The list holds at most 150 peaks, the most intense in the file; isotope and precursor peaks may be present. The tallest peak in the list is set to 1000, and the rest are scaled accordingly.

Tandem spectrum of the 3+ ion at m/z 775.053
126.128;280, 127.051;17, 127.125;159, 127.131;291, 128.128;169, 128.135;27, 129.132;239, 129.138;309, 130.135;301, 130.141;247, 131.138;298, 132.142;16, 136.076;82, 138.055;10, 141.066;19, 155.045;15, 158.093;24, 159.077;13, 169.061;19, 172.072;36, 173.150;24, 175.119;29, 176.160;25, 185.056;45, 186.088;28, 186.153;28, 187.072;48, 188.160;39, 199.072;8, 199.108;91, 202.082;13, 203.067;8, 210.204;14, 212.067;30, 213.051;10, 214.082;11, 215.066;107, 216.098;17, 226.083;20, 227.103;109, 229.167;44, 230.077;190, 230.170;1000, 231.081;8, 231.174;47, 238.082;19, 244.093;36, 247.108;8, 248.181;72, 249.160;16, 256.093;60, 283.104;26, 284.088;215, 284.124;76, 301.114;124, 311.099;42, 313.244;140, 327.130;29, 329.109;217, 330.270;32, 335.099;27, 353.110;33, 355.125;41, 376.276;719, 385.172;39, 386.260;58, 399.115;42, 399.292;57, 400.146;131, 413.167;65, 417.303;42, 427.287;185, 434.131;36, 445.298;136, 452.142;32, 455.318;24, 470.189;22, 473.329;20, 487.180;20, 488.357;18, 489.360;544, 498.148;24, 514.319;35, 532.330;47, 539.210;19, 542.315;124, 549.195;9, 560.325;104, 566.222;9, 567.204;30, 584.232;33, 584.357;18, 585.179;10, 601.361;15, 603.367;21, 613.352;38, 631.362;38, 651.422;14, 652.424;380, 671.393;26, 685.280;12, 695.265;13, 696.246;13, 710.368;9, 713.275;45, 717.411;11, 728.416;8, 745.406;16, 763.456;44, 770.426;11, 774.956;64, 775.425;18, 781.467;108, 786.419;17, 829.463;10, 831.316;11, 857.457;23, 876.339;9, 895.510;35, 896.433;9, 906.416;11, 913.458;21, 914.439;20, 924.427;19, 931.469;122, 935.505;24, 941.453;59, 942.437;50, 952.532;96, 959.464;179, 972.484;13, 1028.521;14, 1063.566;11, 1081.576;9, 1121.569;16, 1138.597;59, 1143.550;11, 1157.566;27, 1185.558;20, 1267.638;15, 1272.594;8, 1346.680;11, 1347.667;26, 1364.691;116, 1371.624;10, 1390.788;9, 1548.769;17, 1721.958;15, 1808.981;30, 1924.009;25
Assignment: [Acetyl]-GDNADSK[TMT6plex]PEGEGNEYIK[TMT6plex] (99%)
Mods: acetylation on the N-terminus, a TMT 6/10/11-plex tag on K7 and a TMT 6/10/11-plex tag on K17
Elemental formula: C93[13C]8H157N23[15N]2O37
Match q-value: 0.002
Measured neutral mass: 2322.137 Da
Labelled peaks:
ion	m/z
tag reporter	126.128
tag reporter	127.125
tag reporter	127.131
tag reporter	128.128
tag reporter	128.135
tag reporter	129.132
tag reporter	129.138
tag reporter	130.135
tag reporter	130.141
tag reporter	131.138
tag reporter 13C	132.142
immonium Y	136.076
int. NA-CO	158.093
int. GN	172.072
int. DS-H2O	185.056
int. NA	186.088
a2	187.072
int. PE-CO	199.108
int. DN-CO	202.082
int. DS	203.067
b2	215.066
int. NE-CO	216.098
int. NE-H2O	226.083
int. PE	227.103
int. DN	230.077
whole tag	230.170
int. DN 13C	231.081
whole tag 13C	231.174
int. NE	244.093
int. PEG	284.124
a3	301.114
b3-H2O	311.099
b3	329.109
y1	376.276
b4	400.146
int. PEGE	413.167
int. SK[TMT6plex]-CO	417.303
int. SK[TMT6plex]-H2O	427.287
int. SK[TMT6plex]	445.298
int. K[TMT6plex]P	455.318
int. PEGEG	470.189
y2	489.360
b5-NH3	498.148
int. DSK[TMT6plex]-H2O	542.315
int. DSK[TMT6plex]	560.325
int. PEGEGN	584.232
int. K[TMT6plex]PE	584.357
b6-NH3	585.179
int. ADSK[TMT6plex]	631.362
y3	652.424
int. SK[TMT6plex]PE	671.393
y4-H2O	763.456
y4	781.467
y5	895.510
a7	931.469
y6-NH3	935.505
b7-H2O	941.453
b7-NH3	942.437
y6	952.532
b7	959.464
y7-H2O	1063.566
y7	1081.576
y8-NH3	1121.569
y8	1138.597
a9	1157.566
b9	1185.558
y9	1267.638
y10-H2O	1346.680
y10-NH3	1347.667
y10	1364.691
b11	1371.624
y11	1721.958
y12	1808.981
y13	1924.009

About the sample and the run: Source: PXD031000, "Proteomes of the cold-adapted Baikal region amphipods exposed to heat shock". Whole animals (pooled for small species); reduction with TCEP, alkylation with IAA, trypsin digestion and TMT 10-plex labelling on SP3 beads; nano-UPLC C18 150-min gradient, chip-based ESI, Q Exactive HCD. Proteolysis: trypsin. These spectra were measured on Q Exactive. The peak lists were processed by MaxQuant, which moves fragments of known charge to their 1+ m/z.